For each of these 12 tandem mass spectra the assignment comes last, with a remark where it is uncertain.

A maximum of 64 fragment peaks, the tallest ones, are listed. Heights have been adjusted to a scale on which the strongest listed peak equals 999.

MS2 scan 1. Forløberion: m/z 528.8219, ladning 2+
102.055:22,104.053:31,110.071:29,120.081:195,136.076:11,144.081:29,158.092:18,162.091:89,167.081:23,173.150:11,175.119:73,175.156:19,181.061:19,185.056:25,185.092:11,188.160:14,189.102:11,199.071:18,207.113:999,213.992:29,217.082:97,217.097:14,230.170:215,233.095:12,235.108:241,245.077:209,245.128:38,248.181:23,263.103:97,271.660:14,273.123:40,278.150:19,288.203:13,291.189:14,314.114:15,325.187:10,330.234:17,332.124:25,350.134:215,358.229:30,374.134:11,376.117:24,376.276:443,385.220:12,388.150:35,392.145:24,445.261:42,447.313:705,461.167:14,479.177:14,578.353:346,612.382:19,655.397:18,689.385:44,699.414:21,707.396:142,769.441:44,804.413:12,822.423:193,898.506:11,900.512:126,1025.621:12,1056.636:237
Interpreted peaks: precursor at 1056.636; cleaved tag at 230.170; y1 at 175.119; b5 at 769.441; b2 at 445.261; b1 at 358.229; y6 at 699.414; y5 at 612.382; b4 at 655.397; y1-17 at 158.092; a1 at 330.234; y2 at 288.203; y3-17 at 385.220
Best candidate: [TMT6plex]-QSPINIR
Confidence: 90%
PTMs: a TMT 6/10/11-plex tag on the N-terminus
Formula: C43[13C]4H82N13[15N]O13
Monoisotopic mass: 1055.6290 Da

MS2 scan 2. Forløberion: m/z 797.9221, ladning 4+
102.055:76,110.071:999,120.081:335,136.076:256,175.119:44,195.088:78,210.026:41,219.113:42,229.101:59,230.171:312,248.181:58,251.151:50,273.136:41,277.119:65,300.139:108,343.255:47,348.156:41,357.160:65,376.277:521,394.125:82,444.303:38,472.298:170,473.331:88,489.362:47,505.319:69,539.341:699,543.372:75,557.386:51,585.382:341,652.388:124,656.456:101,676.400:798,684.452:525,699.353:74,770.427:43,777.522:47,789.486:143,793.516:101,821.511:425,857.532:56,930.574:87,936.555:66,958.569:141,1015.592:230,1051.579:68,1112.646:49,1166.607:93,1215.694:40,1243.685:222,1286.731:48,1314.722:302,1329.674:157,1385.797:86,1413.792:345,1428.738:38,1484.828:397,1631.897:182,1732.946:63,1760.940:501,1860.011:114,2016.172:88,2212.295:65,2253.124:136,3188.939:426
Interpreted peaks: immonium H at 110.071; y3 at 676.400; y2 at 539.341; b4 at 684.452; y1 at 376.277; b14 at 1760.940; b5 at 821.511; b12 at 1484.828; b11 at 1413.792; b3 at 585.382; immonium F at 120.081; cleaved tag at 230.171; b10 at 1314.722; immonium Y at 136.076; b7 at 1015.592; b9 at 1243.685; b13 at 1631.897; b2 at 472.298; y8 at 1329.674; y4 at 789.486; b6 at 958.569; b18 at 2253.124; b15 at 1860.011; PMA internal at 300.139; a4 at 656.456; a5 at 793.516; y7 at 1166.607; a6 at 930.574; a11 at 1385.797; YDD internal at 394.125; HG internal at 195.088; immonium E at 102.055; y6 at 1051.579; y5 at 936.555; FE internal at 277.119; GPMA internal at 357.160; a14 at 1732.946; PM internal at 229.101; a3 at 557.386; LH internal at 251.151; b8 at 1112.646; a10 at 1286.731; b1 at 343.255; AF internal at 219.113; AFE internal at 348.156; a9 at 1215.694; y9 at 1428.738; a2 at 444.303
Best candidate: [TMT6plex]-LELVHHGPMAVAFEVYDDFLHYK[TMT6plex]
Confidence: 99%
PTMs: a TMT 6/10/11-plex tag on the N-terminus and a TMT 6/10/11-plex tag on K23
Formula: C145[13C]8H224N32[15N]2O38S
Monoisotopic mass: 3187.6571 Da

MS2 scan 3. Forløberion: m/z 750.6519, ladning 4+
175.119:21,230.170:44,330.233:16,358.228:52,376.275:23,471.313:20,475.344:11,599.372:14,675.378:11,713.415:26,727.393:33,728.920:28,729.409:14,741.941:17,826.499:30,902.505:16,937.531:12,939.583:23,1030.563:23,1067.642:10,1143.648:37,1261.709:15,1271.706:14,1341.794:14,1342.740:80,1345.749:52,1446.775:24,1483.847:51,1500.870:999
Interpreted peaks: cleaved tag at 230.170; b4 at 727.393; y10 at 1446.775; y1 at 376.275; b9 at 1261.709; b6 at 937.531
Best candidate: [TMT6plex]-ERPDLPPVQYEPVLC[Carbamidomethyl]SRPTC[Carbamidomethyl]K[TMT6plex]
Confidence: 90%
PTMs: a TMT 6/10/11-plex tag on the N-terminus, carbamidomethylation on C15, carbamidomethylation on C20 and a TMT 6/10/11-plex tag on K21
Formula: C126[13C]8H217N33[15N]2O38S2
Monoisotopic mass: 2998.5774 Da

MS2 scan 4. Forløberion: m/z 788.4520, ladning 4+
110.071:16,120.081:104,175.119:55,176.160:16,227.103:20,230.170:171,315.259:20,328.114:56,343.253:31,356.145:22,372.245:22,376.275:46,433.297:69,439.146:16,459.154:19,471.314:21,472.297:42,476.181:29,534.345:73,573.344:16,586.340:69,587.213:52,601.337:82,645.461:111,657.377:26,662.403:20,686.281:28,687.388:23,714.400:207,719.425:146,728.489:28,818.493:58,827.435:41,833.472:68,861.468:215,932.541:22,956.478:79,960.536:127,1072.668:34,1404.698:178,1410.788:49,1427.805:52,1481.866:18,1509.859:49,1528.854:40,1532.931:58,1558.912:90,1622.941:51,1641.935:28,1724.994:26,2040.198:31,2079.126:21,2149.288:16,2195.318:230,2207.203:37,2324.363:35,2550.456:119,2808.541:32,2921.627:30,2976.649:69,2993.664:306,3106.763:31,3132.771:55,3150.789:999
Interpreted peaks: precursor at 3150.789; y15 at 2195.318; y10(2+) at 714.400; cleaved tag at 230.170; y18 at 2550.456; y3 at 645.461; b3 at 601.337; b6 at 956.478; y1 at 175.119; y10 at 1427.805; b10 at 1622.941; b9 at 1509.859; b8 at 1410.788; b2 at 472.297; b5 at 827.435; y11 at 1528.854; b15 at 2207.203; y16 at 2324.363; y7 at 1072.668; y20 at 2808.541; b1 at 343.253; y12 at 1641.935; EEP internal at 356.145; b14 at 2079.126; a1 at 315.259; a9 at 1481.866; a3 at 573.344
Best candidate: [TMT6plex]-LEEPEEPK[TMT6plex]VLTPEEQLADK[TMT6plex]LR
Confidence: 99%
PTMs: a TMT 6/10/11-plex tag on the N-terminus, a TMT 6/10/11-plex tag on K8 and a TMT 6/10/11-plex tag on K19
Formula: C132[13C]12H239N30[15N]3O44
Monoisotopic mass: 3149.7792 Da

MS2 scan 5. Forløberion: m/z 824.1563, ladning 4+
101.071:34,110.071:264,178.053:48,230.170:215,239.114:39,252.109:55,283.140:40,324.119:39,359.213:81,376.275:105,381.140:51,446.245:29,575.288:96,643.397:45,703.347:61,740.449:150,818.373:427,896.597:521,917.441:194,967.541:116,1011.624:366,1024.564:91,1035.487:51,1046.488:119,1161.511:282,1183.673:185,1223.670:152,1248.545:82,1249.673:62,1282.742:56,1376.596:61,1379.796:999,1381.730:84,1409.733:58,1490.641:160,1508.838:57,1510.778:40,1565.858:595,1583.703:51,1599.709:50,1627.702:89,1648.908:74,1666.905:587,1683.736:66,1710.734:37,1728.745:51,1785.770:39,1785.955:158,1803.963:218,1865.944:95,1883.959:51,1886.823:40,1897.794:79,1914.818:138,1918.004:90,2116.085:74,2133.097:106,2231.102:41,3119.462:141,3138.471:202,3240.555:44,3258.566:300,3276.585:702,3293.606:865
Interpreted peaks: y8 at 1379.796; precursor at 3293.606; y10 at 1565.858; y11 at 1666.905; y3 at 896.597; b5 at 818.373; y4 at 1011.624; b8 at 1161.511; immonium H at 110.071; y12 at 1803.963; cleaved tag at 230.170; b6 at 917.441; y6 at 1183.673; b11 at 1490.641; y12-18 at 1785.955; b15 at 1914.818; b7 at 1046.488; y15 at 2133.097; y1 at 376.275; b3 at 575.288; y13 at 1918.004; b12 at 1627.702; b9 at 1248.545; b1 at 359.213; b15-17 at 1897.794; y11-18 at 1648.908; y15-17 at 2116.085; b10 at 1376.596; b4 at 703.347; y9 at 1508.838; y7 at 1282.742; NH internal at 252.109; b13 at 1728.745; a12 at 1599.709; y16-17 at 2231.102; a15 at 1886.823; HT internal at 239.114; b14 at 1785.770; b13-18 at 1710.734; immonium Q at 101.071; b2 at 446.245
Best candidate: [TMT6plex]-ESEQDVEDSQNHTGEPVGDDYK[TMT6plex]K[TMT6plex]
Confidence: 99%
PTMs: a TMT 6/10/11-plex tag on the N-terminus, a TMT 6/10/11-plex tag on K22 and a TMT 6/10/11-plex tag on K23
Formula: C130[13C]12H220N33[15N]3O53
Monoisotopic mass: 3292.5940 Da

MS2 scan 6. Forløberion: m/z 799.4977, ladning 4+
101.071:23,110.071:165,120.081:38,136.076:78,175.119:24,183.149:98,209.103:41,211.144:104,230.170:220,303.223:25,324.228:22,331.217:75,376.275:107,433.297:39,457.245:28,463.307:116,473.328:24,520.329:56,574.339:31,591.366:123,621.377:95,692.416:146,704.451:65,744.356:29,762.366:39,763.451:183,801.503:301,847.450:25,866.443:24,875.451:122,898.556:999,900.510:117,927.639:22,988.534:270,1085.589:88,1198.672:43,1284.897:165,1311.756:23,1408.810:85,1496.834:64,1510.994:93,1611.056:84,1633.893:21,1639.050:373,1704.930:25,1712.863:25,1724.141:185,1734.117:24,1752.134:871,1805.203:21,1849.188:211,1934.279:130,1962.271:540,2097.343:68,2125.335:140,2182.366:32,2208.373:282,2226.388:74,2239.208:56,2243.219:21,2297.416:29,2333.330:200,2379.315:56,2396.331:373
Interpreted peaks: y6 at 898.556; b9 at 1752.134; b11 at 1962.271; b8 at 1639.050; y5 at 801.503; b13-18 at 2208.373; cleaved tag at 230.170; b10 at 1849.188; a9 at 1724.141; b5 at 1284.897; b12 at 2125.335; a11 at 1934.279; y3 at 591.366; y2 at 463.307; y1 at 376.275; LP internal at 211.144; LP-28 internal at 183.149; b7 at 1510.994; a8 at 1611.056; immonium Y at 136.076; b13 at 2226.388; a12 at 2097.343; y4 at 704.451; y3-17 at 574.339; b14 at 2297.416; b9-18 at 1734.117; immonium Q at 101.071; b4 at 927.639; LPI internal at 324.228
Best candidate: [TMT6plex]-K[TMT6plex]QLVK[TMT6plex]PEQLPIYTAPPLQSK[TMT6plex]
Confidence: 99%
PTMs: a TMT 6/10/11-plex tag on the N-terminus, a TMT 6/10/11-plex tag on K1, a TMT 6/10/11-plex tag on K5 and a TMT 6/10/11-plex tag on K20
Formula: C138[13C]16H256N30[15N]4O37
Monoisotopic mass: 3193.9614 Da

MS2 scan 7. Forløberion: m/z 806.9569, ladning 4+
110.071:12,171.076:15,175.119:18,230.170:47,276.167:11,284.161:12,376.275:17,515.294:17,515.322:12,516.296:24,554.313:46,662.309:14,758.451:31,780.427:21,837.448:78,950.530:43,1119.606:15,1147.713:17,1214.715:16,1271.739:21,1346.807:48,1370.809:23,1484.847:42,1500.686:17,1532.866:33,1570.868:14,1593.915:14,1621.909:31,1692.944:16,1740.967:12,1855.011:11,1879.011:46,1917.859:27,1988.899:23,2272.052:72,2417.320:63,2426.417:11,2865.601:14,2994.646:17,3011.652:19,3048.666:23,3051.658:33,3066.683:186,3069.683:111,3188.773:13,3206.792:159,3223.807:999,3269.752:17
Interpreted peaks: y8 at 1346.807; cleaved tag at 230.170; b14 at 1879.011; b10 at 1484.847; y10 at 1532.866; b11 at 1621.909; b9 at 1370.809; b8 at 1271.739; y6 at 1147.713; y1 at 376.275; b12 at 1692.944; b7 at 1214.715; a11 at 1593.915; b5(2+) at 515.322; immonium H at 110.071; y12 at 1740.967; y13 at 1855.011
Best candidate: [TMT6plex]-EAEK[TMT6plex]LGQGVNHAADQAGK[TMT6plex]EVEK[TMT6plex]
Confidence: 90%
PTMs: a TMT 6/10/11-plex tag on the N-terminus, a TMT 6/10/11-plex tag on K4, a TMT 6/10/11-plex tag on K18 and a TMT 6/10/11-plex tag on K22
Formula: C128[13C]16H238N34[15N]4O44
Monoisotopic mass: 3223.7972 Da

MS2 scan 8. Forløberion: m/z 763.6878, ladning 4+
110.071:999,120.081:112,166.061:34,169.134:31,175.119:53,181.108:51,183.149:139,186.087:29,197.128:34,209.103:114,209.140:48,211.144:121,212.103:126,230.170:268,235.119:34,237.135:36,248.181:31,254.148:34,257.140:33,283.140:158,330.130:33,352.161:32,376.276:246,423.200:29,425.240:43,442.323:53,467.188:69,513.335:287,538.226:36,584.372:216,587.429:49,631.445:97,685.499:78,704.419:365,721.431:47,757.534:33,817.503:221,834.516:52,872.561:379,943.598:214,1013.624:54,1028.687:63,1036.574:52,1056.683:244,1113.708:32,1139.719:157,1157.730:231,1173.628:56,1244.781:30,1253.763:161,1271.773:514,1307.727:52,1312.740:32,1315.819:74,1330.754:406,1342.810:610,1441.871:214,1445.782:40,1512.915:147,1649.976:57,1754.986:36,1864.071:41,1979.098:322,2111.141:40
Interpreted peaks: immonium H at 110.071; y10 at 1330.754; b4 at 704.419; cleaved tag at 230.170; b5 at 817.503; immonium F at 120.081; y3 at 631.445; b7 at 1013.624; b2 at 442.323; y1 at 175.119; DIPV internal at 425.240; y11 at 1445.782; y14 at 1754.986; y10-18 at 1312.740
Best candidate: [TMT6plex]-LVFDIPVFHPLVDPTSGELDVK[TMT6plex]R
Confidence: 90%
PTMs: a TMT 6/10/11-plex tag on the N-terminus and a TMT 6/10/11-plex tag on K22
Formula: C137[13C]8H229N31[15N]2O38
Monoisotopic mass: 3050.7210 Da

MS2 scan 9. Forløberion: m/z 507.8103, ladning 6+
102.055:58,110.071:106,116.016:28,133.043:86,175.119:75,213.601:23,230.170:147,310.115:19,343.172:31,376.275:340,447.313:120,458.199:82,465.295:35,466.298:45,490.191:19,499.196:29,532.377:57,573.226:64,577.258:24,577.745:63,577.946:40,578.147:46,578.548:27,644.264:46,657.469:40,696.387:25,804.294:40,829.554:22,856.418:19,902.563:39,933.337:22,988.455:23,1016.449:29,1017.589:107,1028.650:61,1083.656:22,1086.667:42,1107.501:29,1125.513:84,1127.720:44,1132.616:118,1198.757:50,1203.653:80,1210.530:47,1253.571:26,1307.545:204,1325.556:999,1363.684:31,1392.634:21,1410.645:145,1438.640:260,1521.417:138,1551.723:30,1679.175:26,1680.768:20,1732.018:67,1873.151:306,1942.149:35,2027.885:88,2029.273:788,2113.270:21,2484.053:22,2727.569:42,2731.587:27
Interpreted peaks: cleaved tag at 230.170; precursor(2+) at 1521.417; y1 at 175.119; y11 at 1732.018; immonium E at 102.055; y13 at 1942.149; b3 at 829.554; b5-17 at 1083.656
Best candidate: [TMT6plex]-IK[TMT6plex]EDRPITIK[TMT6plex]DDK[TMT6plex]GNLNR
Confidence: 60%

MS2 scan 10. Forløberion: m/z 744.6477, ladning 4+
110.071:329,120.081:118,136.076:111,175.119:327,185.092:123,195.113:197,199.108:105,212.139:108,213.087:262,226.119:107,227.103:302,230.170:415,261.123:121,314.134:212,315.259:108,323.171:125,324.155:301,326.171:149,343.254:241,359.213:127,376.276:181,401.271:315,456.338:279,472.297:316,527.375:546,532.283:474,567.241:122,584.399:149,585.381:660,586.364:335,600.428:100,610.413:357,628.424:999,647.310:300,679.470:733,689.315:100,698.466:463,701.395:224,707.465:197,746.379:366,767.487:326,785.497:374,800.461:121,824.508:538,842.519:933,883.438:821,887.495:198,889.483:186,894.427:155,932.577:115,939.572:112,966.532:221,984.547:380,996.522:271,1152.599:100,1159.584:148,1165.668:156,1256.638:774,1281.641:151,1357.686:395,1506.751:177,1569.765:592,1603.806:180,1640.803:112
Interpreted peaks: b6 at 842.519; y8 at 883.438; y11 at 1256.638; b3 at 585.381; y14 at 1569.765; b6-18 at 824.508; y5 at 532.283; b4 at 698.466; cleaved tag at 230.170; y12 at 1357.686; b5 at 785.497; y7 at 746.379; immonium H at 110.071; y1 at 175.119; b5-18 at 767.487; b2 at 472.297; PE internal at 227.103; y6(2+) at 324.155; y6 at 647.310; y9 at 996.522; PD internal at 213.087; PDT internal at 314.134; PP internal at 195.113; b9 at 1165.668; PEV internal at 326.171; y10 at 1159.584; b1 at 359.213; PD-28 internal at 185.092; PY internal at 261.123; b7 at 939.572; y15 at 1640.803; immonium Y at 136.076; TP internal at 199.108
Best candidate: [TMT6plex]-ELLLSGPPEVAAPDTPYLHVDSAAQR
Confidence: 99%
PTMs: a TMT 6/10/11-plex tag on the N-terminus
Formula: C130[13C]4H212N33[15N]O42
Monoisotopic mass: 2974.5603 Da

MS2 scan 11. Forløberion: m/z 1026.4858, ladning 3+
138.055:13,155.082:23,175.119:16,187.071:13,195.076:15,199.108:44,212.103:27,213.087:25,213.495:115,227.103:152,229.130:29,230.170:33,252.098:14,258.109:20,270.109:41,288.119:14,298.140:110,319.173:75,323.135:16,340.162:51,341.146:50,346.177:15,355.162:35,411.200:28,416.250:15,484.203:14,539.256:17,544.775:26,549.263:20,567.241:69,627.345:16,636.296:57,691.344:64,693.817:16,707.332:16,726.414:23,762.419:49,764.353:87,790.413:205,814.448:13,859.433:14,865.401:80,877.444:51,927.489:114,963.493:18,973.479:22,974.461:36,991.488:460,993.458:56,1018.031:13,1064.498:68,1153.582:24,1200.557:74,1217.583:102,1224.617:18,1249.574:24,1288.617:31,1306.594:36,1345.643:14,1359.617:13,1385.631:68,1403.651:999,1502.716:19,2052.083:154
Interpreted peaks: y15 at 1403.651; b6 at 991.488; b4 at 790.413; PE internal at 227.103; b6-64 at 927.489; PEA internal at 298.140; b8 at 1217.583; y8 at 764.353; y9 at 865.401; y3 at 319.173; b8-17 at 1200.557; y15-18 at 1385.631; y11 at 1064.498; b3 at 691.344; y6 at 636.296; y10 at 993.458; b5 at 877.444; PGGQ internal at 340.162; NPE internal at 341.146; a4 at 762.419; PE-28 internal at 199.108; GET-18 internal at 270.109; b6-17 at 974.461; y14 at 1306.594; PEAG internal at 355.162; cleaved tag at 230.170; b9 at 1288.617; PGGQA internal at 411.200; NP internal at 212.103; b8-64 at 1153.582; y13 at 1249.574; PG internal at 155.082; b4-64 at 726.414; b6-18 at 973.479; y5 at 549.263; EAG internal at 258.109; y16 at 1502.716; b9-64 at 1224.617; a6 at 963.493; PGGQAQ internal at 539.256; y15-17(2+) at 693.817; y1 at 175.119; NPE-18 internal at 323.135; b3-64 at 627.345; y7 at 707.332; b1 at 416.250; b5-18 at 859.433; PEAGE internal at 484.203; GET internal at 288.119; b10 at 1345.643; GE internal at 187.071
Best candidate: [TMT6plex]-WM[Oxidation]QVSNPEAGETVPGGQAQTGASTESGR
Confidence: 99%
PTMs: a TMT 6/10/11-plex tag on the N-terminus and oxidation on M2
Formula: C124[13C]4H202N37[15N]O48S
Monoisotopic mass: 3076.4359 Da

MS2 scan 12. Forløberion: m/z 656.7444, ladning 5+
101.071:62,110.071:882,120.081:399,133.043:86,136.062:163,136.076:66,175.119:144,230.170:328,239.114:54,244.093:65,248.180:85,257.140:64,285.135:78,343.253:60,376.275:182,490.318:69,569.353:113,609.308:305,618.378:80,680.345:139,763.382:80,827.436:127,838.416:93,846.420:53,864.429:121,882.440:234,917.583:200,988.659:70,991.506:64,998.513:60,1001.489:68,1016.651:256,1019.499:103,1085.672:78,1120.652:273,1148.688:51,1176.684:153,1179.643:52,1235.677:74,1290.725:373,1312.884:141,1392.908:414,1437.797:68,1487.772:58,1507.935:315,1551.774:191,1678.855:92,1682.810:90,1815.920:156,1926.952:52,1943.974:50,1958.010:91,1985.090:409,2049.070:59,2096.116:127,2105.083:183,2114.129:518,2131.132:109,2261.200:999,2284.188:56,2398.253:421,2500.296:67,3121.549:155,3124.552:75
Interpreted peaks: y14 at 2261.200; immonium H at 110.071; y13 at 2114.129; y15 at 2398.253; y7 at 1392.908; y12 at 1985.090; immonium F at 120.081; cleaved tag at 230.170; y8 at 1507.935; b3 at 609.308; b6 at 882.440; y1 at 175.119; b4 at 680.345; y13-18 at 2096.116; b6-18 at 864.429; b7 at 1019.499; immonium C(cam) at 133.043; b5-18 at 763.382; HF internal at 285.135; b7-18 at 1001.489; immonium Y at 136.076; HF-28 internal at 257.140; a7 at 991.506; TH internal at 239.114
Best candidate: [TMT6plex]-TYDATTHFETTC[Carbamidomethyl]DDIK[TMT6plex]NIYK[TMT6plex]R
Confidence: 90%
PTMs: a TMT 6/10/11-plex tag on the N-terminus, carbamidomethylation on C12, a TMT 6/10/11-plex tag on K16 and a TMT 6/10/11-plex tag on K20
Formula: C136[13C]12H230N33[15N]3O45S
Monoisotopic mass: 3278.6850 Da

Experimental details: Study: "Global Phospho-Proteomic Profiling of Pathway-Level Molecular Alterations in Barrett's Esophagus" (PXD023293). The sample analysed here came from Homo sapiens. Biopsies lysed in 8 M urea, homogenized, reduced/alkylated, trypsin digested, TMT-11plex labelled and pooled; offline reverse-phase fractionation (discovery cohort); TiO2 phosphopeptide enrichment; Easy nLC 1200 nanoflow LC on Q Exactive HF-X, HCD; MaxQuant search. Protease: trypsin. Acquired on Q Exactive HF-X. Peaks come from MaxQuant's processed lists, in which most multiply charged fragments are given as 1+.